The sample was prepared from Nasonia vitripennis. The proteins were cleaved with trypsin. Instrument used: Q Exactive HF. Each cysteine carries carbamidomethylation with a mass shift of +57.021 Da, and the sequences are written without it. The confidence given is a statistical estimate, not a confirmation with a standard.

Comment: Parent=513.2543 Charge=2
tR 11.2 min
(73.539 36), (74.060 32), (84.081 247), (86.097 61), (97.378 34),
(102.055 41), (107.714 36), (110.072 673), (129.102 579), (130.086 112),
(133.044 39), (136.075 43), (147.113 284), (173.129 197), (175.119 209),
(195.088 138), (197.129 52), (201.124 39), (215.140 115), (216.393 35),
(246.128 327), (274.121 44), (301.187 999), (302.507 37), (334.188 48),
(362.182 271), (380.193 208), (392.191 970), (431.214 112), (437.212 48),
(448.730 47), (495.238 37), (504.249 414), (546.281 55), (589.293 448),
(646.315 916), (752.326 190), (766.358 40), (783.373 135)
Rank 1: ELHGPTSER
Conf.: 99%
Formula: C42H68N14O16; Monoisotopic mass: 1024.4938 Da; Error: +0.3 ppm; Backbone bonds with an ion: 5 of 8; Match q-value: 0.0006; Precursor neutral mass: 1024.494 Da; Stretches of unproven order: P5-E8
Fragment matches:
mz,ion
74.060,imm(T)
86.097,imm(L/I)
102.055,a1
110.072,imm(H)
175.119,y1
195.088,internal HG
215.140,a2
362.182,b3-H2O
380.193,b3
392.191,y7^2
437.212,b4
448.730,y8^2
504.249,precursor-H2O^2
589.293,y5
646.315,y6
783.373,y7